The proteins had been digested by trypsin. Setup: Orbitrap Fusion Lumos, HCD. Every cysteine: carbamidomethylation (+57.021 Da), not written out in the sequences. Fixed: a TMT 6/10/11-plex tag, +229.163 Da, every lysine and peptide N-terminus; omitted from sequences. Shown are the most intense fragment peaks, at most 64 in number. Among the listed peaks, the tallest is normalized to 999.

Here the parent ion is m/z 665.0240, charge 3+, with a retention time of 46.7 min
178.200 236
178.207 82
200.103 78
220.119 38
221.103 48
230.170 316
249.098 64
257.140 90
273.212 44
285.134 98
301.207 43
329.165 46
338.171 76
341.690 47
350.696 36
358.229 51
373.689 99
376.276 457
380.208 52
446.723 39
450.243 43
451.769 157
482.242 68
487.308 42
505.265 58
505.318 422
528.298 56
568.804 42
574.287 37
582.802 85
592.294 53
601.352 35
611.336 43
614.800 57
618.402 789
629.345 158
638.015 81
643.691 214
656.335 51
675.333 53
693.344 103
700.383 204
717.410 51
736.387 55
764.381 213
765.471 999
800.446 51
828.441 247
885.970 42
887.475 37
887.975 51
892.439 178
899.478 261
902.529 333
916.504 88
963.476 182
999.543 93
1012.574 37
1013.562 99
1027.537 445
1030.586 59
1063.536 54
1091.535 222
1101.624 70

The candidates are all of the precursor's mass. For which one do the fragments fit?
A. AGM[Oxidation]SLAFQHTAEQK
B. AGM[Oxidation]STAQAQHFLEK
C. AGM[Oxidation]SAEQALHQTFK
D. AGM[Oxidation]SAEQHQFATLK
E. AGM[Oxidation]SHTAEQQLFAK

Pick B, AGM[Oxidation]STAQAQHFLEK.

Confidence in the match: very strong
Identified fragments: y1 = 376.276, y2 = 505.318, y3 = 618.402, y4 = 765.471, y5 = 902.529, y5(2+) = 451.769, y6 = 1030.586, y7 = 1101.624, b1 = 301.207, b2 = 358.229, b3 = 505.265, b4 = 592.294, b5 = 693.344, b6 = 764.381, b7 = 892.439, b8 = 963.476, b9 = 1091.535, b10(2+) = 614.800, y2-H2O = 487.308, y6-H2O = 1012.574, y6-NH3 = 1013.562, y11-NH3(2+) = 736.387, b4-CH4SO = 528.298, b4-H2O = 574.287, b5-CH4SO = 629.345, b5-H2O = 675.333, b6-CH4SO = 700.383, b7-CH4SO = 828.441, b8-CH4SO = 899.478, b9-CH4SO = 1027.537, a1 = 273.212, a9 = 1063.536, p-CH4SO(3+) = 643.691, internal AQ = 200.103, internal HF-CO = 257.140, internal HF = 285.134, cleaved tag = 230.170